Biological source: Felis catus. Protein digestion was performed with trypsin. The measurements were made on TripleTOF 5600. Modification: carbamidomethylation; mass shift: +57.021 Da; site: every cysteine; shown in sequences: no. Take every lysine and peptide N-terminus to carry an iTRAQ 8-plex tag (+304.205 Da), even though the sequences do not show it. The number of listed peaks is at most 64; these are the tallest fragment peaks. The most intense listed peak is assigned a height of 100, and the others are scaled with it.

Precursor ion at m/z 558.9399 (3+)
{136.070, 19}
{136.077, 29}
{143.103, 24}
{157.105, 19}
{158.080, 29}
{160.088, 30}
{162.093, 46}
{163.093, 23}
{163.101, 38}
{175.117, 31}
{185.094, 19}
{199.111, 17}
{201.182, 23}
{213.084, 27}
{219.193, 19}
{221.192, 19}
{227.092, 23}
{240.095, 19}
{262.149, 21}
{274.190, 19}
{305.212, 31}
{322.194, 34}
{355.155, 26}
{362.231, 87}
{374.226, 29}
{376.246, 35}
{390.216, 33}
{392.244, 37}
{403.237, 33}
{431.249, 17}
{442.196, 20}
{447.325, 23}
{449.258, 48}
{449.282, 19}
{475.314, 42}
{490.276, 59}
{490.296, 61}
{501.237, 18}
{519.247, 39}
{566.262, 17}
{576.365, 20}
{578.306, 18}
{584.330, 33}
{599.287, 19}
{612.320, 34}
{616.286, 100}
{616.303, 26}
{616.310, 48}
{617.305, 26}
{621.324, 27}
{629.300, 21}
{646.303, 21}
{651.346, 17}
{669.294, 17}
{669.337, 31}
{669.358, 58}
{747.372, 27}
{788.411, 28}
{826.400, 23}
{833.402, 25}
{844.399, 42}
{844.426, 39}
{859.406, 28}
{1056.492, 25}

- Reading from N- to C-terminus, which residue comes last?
  Arginine (R).

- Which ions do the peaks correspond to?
  175.117 (y1+) | 262.149 (y2+) | 390.216 (y3+) | 519.247 (y4+) | 616.303 (y5+) | 859.406 (y7+) | 392.244 (b1+) | 449.258 (b2+) | 612.320 (b3+) | 669.358 (b4+) | 501.237 (y4-H2O+) | 599.287 (y5-NH3+) | 431.249 (b2-H2O+) | 651.346 (b4-H2O+) | 584.330 (a3+) | 136.077 (imm(Y)) | 305.212 (tag ion)

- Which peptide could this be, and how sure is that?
  SGYGFNEPEQSR (high)

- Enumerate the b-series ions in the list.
  b1, b2, b3 and b4.

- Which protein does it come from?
  DBIRD complex subunit ZNF326 (ZNF326, A0ABI7Z316), residues 91 to 102.

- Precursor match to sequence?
  +1.6 ppm, based on a calculated m/z of 558.9390.